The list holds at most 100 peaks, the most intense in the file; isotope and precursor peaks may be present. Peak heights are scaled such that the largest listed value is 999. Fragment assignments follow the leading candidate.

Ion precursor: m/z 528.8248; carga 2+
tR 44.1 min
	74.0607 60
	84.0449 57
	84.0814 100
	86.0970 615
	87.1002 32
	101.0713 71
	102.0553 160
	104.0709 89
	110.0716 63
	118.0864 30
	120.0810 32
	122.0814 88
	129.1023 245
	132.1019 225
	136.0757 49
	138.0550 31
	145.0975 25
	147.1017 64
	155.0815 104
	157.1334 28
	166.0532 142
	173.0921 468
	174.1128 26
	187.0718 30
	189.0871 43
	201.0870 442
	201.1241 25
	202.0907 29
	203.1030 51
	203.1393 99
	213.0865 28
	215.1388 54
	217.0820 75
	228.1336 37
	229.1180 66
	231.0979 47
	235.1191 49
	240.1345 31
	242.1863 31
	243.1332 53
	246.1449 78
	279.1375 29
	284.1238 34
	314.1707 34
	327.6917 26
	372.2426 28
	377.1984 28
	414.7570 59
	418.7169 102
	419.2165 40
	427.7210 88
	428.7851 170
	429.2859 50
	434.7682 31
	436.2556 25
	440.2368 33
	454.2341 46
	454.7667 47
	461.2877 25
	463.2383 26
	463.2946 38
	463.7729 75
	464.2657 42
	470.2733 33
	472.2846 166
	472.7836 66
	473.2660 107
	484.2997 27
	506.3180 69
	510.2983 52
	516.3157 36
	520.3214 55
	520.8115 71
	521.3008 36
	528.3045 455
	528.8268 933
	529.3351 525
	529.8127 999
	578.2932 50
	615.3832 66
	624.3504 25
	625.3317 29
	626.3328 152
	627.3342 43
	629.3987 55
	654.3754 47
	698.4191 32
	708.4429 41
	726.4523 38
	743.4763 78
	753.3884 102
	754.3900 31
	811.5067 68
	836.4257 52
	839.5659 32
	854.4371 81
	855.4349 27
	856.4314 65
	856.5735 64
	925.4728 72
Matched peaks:
mz,ion
132.1019,y1
246.1449,y2
615.3832,y5
743.4763,y6
372.2426,y6 2+
428.7851,y7 2+
201.0870,b2
314.1707,b3
698.4191,b6
811.5067,b7
228.1336,y2-H2O
229.1180,y2-NH3
726.4523,y6-NH3
484.2997,y8-H2O 2+
454.7667,b8-NH3 2+
173.0921,a2
528.8268,prec 2+
84.0449,imm(E-H2O)
84.0814,imm(K-NH3)
86.0970,imm(L/I)
101.0713,imm(Q)
102.0553,imm(E)
87.1002,imm(L/I) 13C
202.0907,b2 13C
429.2859,y7 2+ 13C
Assignment: AELKKQLNL [almost certain, 99%]
Precursor error: +1.1 ppm | Protein match: Eukaryotic translation initiation factor 2-alpha kinase 1 (EIF2AK1, Q9BQI3) | Organism: Homo sapiens | Neutral mass: 1055.635 Da | Order not shown by the fragments: A1-E2, K5-Q6

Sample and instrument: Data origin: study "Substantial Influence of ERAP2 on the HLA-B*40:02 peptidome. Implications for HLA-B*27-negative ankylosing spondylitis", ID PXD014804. The sample was obtained from Homo sapiens. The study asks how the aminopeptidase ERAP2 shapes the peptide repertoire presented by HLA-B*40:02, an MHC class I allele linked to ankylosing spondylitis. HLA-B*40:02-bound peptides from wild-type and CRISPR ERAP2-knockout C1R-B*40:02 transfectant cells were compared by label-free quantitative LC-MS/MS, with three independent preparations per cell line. The sample: strain: HMy2.C1R transfected with HLA-B*40:02; material: B lymphoblastoid cells; extract: HLA class I-bound peptides (W6/32 immunoaffinity, acid elution). No enzymatic digestion preceded the measurement of these peptides. Which instrument and fragmentation? Q Exactive and HCD.